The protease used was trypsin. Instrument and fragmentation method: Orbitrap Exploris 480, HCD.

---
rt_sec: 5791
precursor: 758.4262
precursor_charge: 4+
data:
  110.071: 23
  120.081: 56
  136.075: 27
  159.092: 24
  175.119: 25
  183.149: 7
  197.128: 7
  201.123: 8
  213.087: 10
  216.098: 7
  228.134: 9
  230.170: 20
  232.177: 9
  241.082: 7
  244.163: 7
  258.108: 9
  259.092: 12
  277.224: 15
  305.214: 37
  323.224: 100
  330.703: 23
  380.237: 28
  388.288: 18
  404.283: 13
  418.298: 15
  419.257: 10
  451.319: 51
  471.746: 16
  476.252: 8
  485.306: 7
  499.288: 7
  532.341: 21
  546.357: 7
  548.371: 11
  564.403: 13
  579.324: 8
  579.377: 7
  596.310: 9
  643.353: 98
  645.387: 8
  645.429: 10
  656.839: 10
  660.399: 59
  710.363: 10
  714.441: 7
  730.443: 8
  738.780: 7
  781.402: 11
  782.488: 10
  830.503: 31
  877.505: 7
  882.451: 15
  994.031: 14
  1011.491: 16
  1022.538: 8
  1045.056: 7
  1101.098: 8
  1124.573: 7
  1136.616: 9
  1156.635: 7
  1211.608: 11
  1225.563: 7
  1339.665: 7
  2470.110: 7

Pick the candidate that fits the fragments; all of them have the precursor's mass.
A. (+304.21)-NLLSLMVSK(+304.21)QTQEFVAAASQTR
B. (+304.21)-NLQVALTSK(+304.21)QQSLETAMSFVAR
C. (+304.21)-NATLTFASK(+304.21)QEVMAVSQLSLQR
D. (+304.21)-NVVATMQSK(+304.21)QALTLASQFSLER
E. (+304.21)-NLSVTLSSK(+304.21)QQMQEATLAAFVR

B - (+304.21)-NLQVALTSK(+304.21)QQSLETAMSFVAR. For the b and y ions, the match counts are 4 for A, 17 for B, 2 for C, 2 for D and 3 for E.

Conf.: very high, 99%
Peak identities: 175.119 y1+ +R, 579.324 y5+, 710.363 y6+ +M, 781.402 y7+ +A, 882.451 y8+ +T, 1011.491 y9+ +E, 1124.573 y10+ +L, 1211.608 y11+ +S, 1339.665 y12+ +Q, 994.031 y15++ +SK(+304.21)Q, 1101.098 y17++ +LT, 1136.616 y18++ +A, 419.257 b1+ +(+304.21)-N, 532.341 b2+ +L, 660.399 b3+ +Q, 830.503 b5+ +VA, 782.488 b9++, 120.081 imm(F), 305.214 tag ion